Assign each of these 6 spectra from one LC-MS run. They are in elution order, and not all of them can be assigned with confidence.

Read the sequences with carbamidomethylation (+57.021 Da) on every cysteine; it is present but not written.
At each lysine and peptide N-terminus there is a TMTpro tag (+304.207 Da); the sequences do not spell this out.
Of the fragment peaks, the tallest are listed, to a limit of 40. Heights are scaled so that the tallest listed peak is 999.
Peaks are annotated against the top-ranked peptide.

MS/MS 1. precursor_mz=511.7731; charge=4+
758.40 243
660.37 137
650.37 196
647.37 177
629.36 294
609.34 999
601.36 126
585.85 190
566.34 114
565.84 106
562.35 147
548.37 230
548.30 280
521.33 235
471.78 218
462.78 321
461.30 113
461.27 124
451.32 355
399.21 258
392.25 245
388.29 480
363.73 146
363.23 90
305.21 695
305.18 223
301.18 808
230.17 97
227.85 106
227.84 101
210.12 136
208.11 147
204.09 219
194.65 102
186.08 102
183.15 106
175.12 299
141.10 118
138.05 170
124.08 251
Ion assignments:
175.12,y1
399.21,y3
609.34,y5
305.18,y5^2
521.33,y6^2
585.85,y7^2
650.37,y8^2
392.25,b1
461.27,b2-98
548.30,b3-98
647.37,b4-98
305.21,whole tag
Assignment: SS(ph)SVEEKPLSHR
Probability: 0.70
Runners-up: SSS(ph)VEEKPLSHR - 0.25
Positional isomers that this scan does not fully resolve.
Protein's organism: Homo sapiens; Observed mass: 2043.063 Da

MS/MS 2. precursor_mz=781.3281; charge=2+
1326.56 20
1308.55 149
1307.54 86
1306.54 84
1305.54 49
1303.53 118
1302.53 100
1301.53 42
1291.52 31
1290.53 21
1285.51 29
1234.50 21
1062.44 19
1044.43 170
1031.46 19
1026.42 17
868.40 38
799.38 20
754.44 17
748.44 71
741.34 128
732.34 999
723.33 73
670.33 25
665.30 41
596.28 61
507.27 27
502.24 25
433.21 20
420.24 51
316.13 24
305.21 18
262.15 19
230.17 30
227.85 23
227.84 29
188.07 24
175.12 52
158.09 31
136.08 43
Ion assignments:
175.12,y1
262.15,y2
433.21,y4
596.28,y5
420.24,b1
507.27,b2
670.33,b3
799.38,b4
158.09,y1-17
665.30,y6-98
1044.43,y9-98
868.40,b5-98
1031.46,b6-98
732.34,precursor-98^2
136.08,imm. Y
305.21,whole tag
Assignment: DSYES(ph)YGNSR
Probability: 0.99
Runners-up: none
Formula: C56[13C]7H94N15[15N]2O27P; Backbone bonds with an ion: 8 of 9; Observed mass: 1560.642 Da

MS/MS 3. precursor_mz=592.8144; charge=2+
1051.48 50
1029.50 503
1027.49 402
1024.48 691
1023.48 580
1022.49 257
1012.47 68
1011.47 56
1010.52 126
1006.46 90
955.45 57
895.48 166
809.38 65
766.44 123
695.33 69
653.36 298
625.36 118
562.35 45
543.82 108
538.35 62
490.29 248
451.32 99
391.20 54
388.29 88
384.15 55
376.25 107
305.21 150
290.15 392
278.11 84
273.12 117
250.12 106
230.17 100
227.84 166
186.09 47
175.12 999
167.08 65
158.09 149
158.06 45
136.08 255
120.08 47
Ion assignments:
175.12,y1
290.15,y2
695.33,y5
809.38,y6
376.25,b1
490.29,b2
653.36,b3
766.44,b4
895.48,b5
1010.52,b6
158.09,y1-17
273.12,y2-17
625.36,a3
250.12,internal NY-28
278.11,internal NY
391.20,internal NYL
136.08,imm. Y
305.21,whole tag
Assignment: ANYLEDR
Probability: 0.99
Runners-up: none
Formula: C45[13C]7H82N12[15N]2O17; Backbone bonds with an ion: 6 of 6; Protein's organism: Homo sapiens; Observed mass: 1183.614 Da

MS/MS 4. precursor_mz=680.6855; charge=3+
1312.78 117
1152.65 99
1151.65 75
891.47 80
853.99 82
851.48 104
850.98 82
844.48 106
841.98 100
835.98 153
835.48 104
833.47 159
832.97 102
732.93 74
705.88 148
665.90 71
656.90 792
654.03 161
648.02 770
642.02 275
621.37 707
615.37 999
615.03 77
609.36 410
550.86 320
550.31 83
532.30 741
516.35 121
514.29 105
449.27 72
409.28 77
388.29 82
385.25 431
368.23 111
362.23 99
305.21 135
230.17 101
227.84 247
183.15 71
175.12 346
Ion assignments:
175.12,y1
385.25,y3
409.28,y4^2
516.35,y6^2
705.88,y9^2
362.23,b1
449.27,b2
368.23,y3-17
550.86,y7-98^2
1312.78,y9-98
656.90,y9-98^2
532.30,b3-98
648.02,precursor-98^3
305.21,whole tag
Assignment: GST(ph)PDS(ph)TLKPLR
Probability: 0.95
Runners-up: none
Formula: C70[13C]14H146N18[15N]4O31P2; Backbone bonds with an ion: 7 of 11; Protein's organism: Homo sapiens; Observed mass: 2039.035 Da

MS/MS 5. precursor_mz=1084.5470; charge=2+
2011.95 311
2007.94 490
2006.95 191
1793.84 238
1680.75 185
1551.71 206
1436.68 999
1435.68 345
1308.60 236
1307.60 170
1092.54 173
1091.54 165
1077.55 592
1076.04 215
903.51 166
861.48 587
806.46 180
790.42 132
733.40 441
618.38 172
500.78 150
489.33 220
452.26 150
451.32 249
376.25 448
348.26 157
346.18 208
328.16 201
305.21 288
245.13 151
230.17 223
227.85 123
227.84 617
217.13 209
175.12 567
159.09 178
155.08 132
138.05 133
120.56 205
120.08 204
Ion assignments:
451.32,y1
1091.54,y6
1307.60,y8
1436.68,y9
376.25,b1
861.48,b5
1077.55,b7
348.26,a1
1076.04,precursor-17^2
305.21,whole tag
1092.54,y6+i
1308.60,y8+i
Assignment: ARAEEESRS(ph)TSEK
Probability: 0.30
Runners-up: ARAEEES(ph)RSTSEK - 0.25; ARAEEESRSTS(ph)EK - 0.25; ARAEEESRST(ph)SEK - 0.05
Positional isomers that this scan does not fully resolve.
Protein's organism: Homo sapiens; Observed mass: 2167.079 Da

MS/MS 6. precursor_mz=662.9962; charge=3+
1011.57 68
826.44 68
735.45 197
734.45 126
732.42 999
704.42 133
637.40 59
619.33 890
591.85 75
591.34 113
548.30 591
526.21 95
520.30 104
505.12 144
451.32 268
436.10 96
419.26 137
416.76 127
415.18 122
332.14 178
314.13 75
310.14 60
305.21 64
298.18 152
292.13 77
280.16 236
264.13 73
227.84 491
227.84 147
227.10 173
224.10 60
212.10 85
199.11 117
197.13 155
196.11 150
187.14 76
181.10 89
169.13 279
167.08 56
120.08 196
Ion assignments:
332.14,y3
419.26,b1
548.30,b2
619.33,b3
732.42,b4
314.13,y3-18
415.18,y4-98
1011.57,b7-18
520.30,a2
591.34,a3
704.42,a4
169.13,internal PV-28
197.13,internal PV
199.11,internal PE-28
227.10,internal PE
280.16,internal PVT-18
298.18,internal PVT
120.08,imm. F
305.21,whole tag
Assignment: NEALPVTLGFQT(ph)PES
Probability: 0.55
Runners-up: NEALPVT(ph)LGFQTPES - 0.35
Positional isomers that this scan does not fully resolve.
Protein's organism: Homo sapiens; Observed mass: 1985.967 Da

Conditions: Taxonomy: Homo sapiens. Cell pellets lysed in guanidine HCl, reduced, alkylated, LysC/trypsin digested, TMTpro 18-plex labelled and pooled; TiO2 phosphopeptide enrichment with flow-through kept; high-pH reversed-phase fractionation; Orbitrap LC-MS/MS with HCD MS2. Experimental condition: method: TMTpro 18-plex, Orbitrap HCD MS2. Digestion: trypsin. Fragmentation type: HCD.